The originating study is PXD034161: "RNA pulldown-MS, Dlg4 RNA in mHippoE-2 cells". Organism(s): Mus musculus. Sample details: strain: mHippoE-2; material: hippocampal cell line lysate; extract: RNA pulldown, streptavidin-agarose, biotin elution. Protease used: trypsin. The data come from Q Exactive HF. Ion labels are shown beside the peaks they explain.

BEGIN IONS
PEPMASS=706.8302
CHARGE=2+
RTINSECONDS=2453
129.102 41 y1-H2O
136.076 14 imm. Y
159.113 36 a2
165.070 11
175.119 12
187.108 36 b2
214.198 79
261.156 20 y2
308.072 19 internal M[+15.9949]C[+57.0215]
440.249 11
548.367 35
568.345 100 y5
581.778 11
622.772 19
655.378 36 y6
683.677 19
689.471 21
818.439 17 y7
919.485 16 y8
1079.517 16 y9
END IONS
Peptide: SVM[+15.9949]C[+57.0215]TYSPPLNK
Chance of being right: 99%
Molecular formula: C60H97N15O20S2; Calculated mass: 1411.6476 Da; Precursor mass error: -1.2 ppm; Matched intensity: 62%; Cleavages seen: 7 of 11; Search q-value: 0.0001; Neutral mass: 1411.646 Da; Stretches of unproven order: S1-V2, P8-L10, N11-K12